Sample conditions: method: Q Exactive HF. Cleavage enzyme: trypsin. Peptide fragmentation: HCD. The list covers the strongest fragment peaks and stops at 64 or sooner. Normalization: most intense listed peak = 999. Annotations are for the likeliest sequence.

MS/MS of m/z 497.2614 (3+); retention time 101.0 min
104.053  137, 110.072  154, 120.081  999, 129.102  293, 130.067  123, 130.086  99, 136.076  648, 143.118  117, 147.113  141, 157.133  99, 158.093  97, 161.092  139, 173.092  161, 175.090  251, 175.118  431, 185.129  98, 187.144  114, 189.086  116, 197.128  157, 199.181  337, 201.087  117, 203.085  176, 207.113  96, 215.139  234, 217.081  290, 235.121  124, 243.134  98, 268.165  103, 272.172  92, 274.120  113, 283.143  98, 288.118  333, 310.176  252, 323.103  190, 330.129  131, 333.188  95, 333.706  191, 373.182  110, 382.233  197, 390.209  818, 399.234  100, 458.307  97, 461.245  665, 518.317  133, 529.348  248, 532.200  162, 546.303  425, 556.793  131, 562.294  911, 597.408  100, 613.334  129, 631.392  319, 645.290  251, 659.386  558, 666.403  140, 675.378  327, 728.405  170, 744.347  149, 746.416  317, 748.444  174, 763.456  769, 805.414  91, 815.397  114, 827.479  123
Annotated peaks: 175.118 -> y1 +R, 333.188 -> y3 +GT, 390.209 -> y4 +G, 461.245 -> y5 +A, 562.294 -> y6 +T, 675.378 -> y7 +L, 746.416 -> y8 +A, 203.085 -> b2 +MA, 274.120 -> b3 +A, 532.200 -> b5 +EE, 645.290 -> b6 +I, 815.397 -> b8 +VA, 158.093 -> y1-NH3, 373.182 -> y4-NH3, 728.405 -> y8-H2O, 827.479 -> y9-H2O, 175.090 -> a2, 330.129 -> AEE internal, 104.053 -> imm M
Top hit: MAAEEIVALTAGGTR
Certainty: high
Alternative assignments: none in contention
Modifications: none
Calculated mass: 1488.7606 Da
Neutral mass: 1488.762 Da